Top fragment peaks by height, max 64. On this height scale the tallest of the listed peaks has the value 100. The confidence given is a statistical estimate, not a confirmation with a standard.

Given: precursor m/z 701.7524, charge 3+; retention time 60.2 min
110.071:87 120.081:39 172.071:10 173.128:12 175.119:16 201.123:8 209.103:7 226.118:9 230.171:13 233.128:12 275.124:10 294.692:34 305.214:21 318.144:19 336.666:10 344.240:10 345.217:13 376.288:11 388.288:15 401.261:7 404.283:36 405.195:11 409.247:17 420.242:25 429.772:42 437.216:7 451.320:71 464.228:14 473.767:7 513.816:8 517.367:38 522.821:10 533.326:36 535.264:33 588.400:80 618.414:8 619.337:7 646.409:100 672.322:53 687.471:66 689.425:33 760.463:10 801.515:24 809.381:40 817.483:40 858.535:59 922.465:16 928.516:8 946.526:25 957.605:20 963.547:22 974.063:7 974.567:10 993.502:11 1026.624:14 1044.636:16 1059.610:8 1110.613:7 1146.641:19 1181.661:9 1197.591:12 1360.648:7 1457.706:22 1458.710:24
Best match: [TMTpro]-VLAVNGVSLEGATHK[TMTpro]
Probability correct: 99%
Modifications: a TMTpro tag on the N-terminus and a TMTpro tag on K15
Intensity explained: 53%
Bonds covered: 14 of 14
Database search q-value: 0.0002
Protein: Tyrosine-protein phosphatase non-receptor type 13 (PTPN13, Q12923)
Taxon: Homo sapiens
Neutral mass: 2102.235 Da
Residues the ladder does not order: none
Identified fragments: imm. H 110.071, internal NG 172.071, internal SL-CO 173.128, internal SL 201.123, y2 2+ 294.692, tag ion 305.214, y3 2+ 345.217, a1 376.288, b1 404.283, y5 2+ 409.247, y1 451.320, y6 2+ 473.767, b2 517.367, b3 588.400, b4 687.471, y3 689.425, y4 760.463, b5 801.515, y5 817.483, b6 858.535, y6-H2O 928.516, y6 946.526, b7 957.605, b8-H2O 1026.624, b8 1044.636, y7 1059.610, y8 1146.641

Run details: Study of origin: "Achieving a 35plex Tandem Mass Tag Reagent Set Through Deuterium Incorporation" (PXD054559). Organism(s): Homo sapiens. Sample details: material: cells. Proteolysis was carried out with trypsin. Dissociation method: HCD.